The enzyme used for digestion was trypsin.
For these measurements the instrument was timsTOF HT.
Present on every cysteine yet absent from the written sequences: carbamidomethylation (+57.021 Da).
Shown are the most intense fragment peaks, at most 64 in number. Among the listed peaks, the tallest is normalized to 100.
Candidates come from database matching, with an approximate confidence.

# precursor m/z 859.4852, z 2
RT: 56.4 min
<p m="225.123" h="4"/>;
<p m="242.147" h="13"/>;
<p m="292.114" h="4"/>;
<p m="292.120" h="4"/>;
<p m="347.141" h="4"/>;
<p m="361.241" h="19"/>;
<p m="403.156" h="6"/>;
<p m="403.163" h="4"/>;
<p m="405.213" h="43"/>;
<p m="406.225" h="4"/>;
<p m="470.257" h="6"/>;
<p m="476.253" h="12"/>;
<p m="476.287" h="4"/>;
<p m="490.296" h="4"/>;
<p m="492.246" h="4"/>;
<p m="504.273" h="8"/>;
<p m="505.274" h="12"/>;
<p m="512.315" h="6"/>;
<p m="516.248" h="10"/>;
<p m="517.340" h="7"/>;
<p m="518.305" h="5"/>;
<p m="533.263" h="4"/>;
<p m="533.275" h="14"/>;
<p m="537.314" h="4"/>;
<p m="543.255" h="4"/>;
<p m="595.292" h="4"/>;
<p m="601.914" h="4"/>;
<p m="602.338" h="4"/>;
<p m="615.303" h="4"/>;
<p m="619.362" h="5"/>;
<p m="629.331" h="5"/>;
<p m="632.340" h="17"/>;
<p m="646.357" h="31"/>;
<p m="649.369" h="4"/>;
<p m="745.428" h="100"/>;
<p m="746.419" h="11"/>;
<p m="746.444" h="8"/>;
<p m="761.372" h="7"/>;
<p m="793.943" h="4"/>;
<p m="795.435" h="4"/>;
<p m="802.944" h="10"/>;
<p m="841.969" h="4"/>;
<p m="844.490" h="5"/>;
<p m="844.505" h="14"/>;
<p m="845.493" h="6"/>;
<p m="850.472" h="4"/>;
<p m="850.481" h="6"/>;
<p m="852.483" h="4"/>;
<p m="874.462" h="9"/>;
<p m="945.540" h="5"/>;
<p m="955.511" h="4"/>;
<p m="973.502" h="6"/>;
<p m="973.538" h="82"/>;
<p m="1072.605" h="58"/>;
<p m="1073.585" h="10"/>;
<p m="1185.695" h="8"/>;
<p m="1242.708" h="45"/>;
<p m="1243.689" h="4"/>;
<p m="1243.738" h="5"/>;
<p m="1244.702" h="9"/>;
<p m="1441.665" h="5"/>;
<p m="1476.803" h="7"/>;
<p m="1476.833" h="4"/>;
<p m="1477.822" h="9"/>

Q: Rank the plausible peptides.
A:
* IQYAGLVEVPMGVTIK [confident, 99%]

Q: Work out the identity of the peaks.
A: y3 at 361.24, y5 at 517.34, y8 at 844.49, y10 at 1072.61, y11 at 1185.70, y12 at 1242.71, y14 at 1476.80, y15²⁺ at 802.94, b2 at 242.15, b3 at 405.21, b4 at 476.25, b5 at 533.28, b6 at 646.36, b7 at 745.43, b8 at 874.46, b9 at 973.54, y15-H2O²⁺ at 793.94, b2-NH3 at 225.12, b5-NH3 at 516.25, b6-NH3 at 629.33, b9-H2O at 955.51, a5 at 505.27, a9 at 945.54, precursor-H2O²⁺ at 850.47

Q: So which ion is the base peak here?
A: You are looking at b7 at m/z 745.428, which corresponds to the first 7 residues (IQYAGLV), charge 1+.